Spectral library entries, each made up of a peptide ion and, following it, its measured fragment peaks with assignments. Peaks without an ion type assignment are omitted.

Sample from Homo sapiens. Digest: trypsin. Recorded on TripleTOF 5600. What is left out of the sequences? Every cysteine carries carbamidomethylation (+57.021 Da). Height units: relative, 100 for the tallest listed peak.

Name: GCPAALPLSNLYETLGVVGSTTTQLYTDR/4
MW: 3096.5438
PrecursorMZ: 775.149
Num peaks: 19
136.076 21 imm. Y
175.121 27 y1
218.058 25 b2
386.150 21 b4
412.223 29 PLSN internal
457.194 25 b5
525.308 52 PLSNL internal
554.260 98 y4
570.282 65 b6
667.321 29 b7
795.399 44 y6
896.447 75 y7
981.490 17 b10
997.503 50 y8
1098.539 37 y9
1185.586 21 y10
1242.610 100 y11
1341.644 23 y12
1497.755 17 y14
Confidence in the match: secure, 99%

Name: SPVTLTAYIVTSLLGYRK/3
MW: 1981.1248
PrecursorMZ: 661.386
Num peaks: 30
367.204 15 b4-H2O
449.247 20 y3-NH3
469.289 12 y8 2+
480.293 22 b5-H2O
498.302 17 b5
523.305 88 y4
581.325 15 b6-H2O
599.345 32 b6
636.381 59 y5
652.376 37 b7-H2O
655.381 15 precursor-H2O 3+
670.378 14 b7
692.417 14 y12 2+
742.944 31 y13 2+
749.471 45 y6
799.482 37 y14 2+
815.446 20 b8-H2O
833.453 14 b8
836.509 77 y7
841.494 15 y15-NH3 2+
849.985 48 y15 2+
899.539 18 y16 2+
919.532 12 y8-H2O
928.522 14 b9-H2O
937.553 100 y8
946.545 17 b9
1036.636 79 y9
1149.698 54 y10
1312.770 49 y11
1484.847 22 y13
Confidence in the match: secure, 99%